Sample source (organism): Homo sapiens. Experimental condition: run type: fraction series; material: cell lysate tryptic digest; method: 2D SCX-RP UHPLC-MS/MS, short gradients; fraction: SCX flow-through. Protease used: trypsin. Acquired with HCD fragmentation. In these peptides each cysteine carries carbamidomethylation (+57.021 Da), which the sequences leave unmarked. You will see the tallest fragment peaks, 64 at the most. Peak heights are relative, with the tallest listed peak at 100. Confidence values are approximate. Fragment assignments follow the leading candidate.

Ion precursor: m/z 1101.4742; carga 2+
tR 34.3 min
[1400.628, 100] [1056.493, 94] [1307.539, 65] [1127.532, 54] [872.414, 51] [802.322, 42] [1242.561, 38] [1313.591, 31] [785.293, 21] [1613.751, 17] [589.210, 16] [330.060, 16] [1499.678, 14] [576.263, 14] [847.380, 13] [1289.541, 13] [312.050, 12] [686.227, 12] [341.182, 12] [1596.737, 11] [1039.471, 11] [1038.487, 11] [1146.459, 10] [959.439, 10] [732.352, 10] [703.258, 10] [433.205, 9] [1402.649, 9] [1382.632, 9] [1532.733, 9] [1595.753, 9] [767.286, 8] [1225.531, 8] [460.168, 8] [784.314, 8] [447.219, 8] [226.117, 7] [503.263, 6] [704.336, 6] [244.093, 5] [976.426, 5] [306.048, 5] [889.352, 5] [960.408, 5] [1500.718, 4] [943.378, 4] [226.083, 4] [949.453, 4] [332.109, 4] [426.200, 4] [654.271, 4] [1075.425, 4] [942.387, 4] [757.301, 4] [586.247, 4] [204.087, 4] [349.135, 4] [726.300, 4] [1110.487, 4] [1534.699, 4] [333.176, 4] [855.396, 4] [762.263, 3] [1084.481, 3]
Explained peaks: {"333.176": "y3 +GEK", "447.219": "y4 +N", "576.263": "y5 +E", "872.414": "y8 +PAQ", "959.439": "y9 +S", "1056.493": "y10 +P", "1127.532": "y11 +A", "1242.561": "y12 +D", "1313.591": "y13 +A", "1400.628": "y14 +S", "1499.678": "y15 +V", "1613.751": "y16 +N", "332.109": "b3 +TDD", "460.168": "b4 +Q", "589.210": "b5 +E", "703.258": "b6 +N", "802.322": "b7 +V", "889.352": "b8 +S", "960.408": "b9 +A", "1075.425": "b10 +D", "1146.459": "b11 +A", "855.396": "y8-17", "1038.487": "y10-18", "1039.471": "y10-17", "1110.487": "y11-17", "1225.531": "y12-17", "1382.632": "y14-18", "1595.753": "y16-18", "1596.737": "y16-17", "686.227": "b6-17", "784.314": "b7-18", "785.293": "b7-17", "942.387": "b9-18", "943.378": "b9-17", "244.093": "int DQ", "426.200": "int PAQE"}
ID: TDDQENVSADAPSPAQENGEK (0.99)
Precursor mass error: -0.8 ppm
Matched intensity: 73%
Cleavages seen: 14 of 20
Source protein: Nuclear prelamin A recognition factor (NARF, Q9UHQ1)
Protein's organism: Homo sapiens
Observed mass: 2200.934 Da